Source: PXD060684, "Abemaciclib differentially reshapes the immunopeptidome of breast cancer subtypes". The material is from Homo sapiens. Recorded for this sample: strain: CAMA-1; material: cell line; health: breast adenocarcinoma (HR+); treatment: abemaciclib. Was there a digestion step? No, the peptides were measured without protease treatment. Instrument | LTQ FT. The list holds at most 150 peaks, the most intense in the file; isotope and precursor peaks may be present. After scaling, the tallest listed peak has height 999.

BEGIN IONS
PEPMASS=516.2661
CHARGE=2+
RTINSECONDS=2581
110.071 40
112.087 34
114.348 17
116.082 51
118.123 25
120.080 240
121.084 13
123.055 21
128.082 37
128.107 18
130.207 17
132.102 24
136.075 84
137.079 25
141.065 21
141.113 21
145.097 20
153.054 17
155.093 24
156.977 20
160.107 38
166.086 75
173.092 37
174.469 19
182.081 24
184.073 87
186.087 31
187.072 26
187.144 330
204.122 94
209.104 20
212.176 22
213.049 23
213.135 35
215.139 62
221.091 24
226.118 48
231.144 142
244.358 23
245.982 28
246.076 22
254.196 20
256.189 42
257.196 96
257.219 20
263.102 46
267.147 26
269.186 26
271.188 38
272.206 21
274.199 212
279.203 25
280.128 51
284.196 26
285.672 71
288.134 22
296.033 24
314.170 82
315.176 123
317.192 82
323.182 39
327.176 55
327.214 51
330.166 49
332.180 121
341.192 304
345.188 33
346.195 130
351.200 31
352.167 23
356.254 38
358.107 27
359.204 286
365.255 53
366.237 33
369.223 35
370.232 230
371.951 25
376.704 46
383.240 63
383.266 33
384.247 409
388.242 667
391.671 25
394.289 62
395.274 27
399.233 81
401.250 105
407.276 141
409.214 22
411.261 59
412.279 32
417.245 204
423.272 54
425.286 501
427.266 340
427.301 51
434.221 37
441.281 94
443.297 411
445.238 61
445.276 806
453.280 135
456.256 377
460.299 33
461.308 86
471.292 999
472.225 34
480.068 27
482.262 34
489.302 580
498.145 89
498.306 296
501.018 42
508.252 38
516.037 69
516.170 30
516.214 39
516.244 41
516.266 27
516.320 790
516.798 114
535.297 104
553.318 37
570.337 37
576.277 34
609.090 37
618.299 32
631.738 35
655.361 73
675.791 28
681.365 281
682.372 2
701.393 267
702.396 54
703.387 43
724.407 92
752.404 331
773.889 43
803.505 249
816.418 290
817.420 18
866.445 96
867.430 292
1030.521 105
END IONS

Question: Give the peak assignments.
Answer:
- imm. R-NH3, 112.09
- imm. F, 120.08
- imm. F isotope, 121.08
- y1, 166.09
- y2-NH3, 263.10
- y2, 280.13
- b3, 327.21
- b6-H2O^2+, 332.18
- b6^2+, 341.19
- b7^2+, 376.70
- b4, 456.26
- parent^2+, 516.27
- b5-H2O, 535.30
- y5, 576.28
- b6, 681.37
- b6 isotope, 682.37
- a7, 724.41
- b7, 752.40
- b8, 866.45

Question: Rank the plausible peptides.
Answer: RVAEPQANF
Conf.: 99%

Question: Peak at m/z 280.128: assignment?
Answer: It is y2 at m/z 280.128: the last 2 residues (NF), charge 1+.

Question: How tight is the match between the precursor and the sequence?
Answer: The theoretical value, m/z 516.2671, yields a relative error of -1.9 ppm.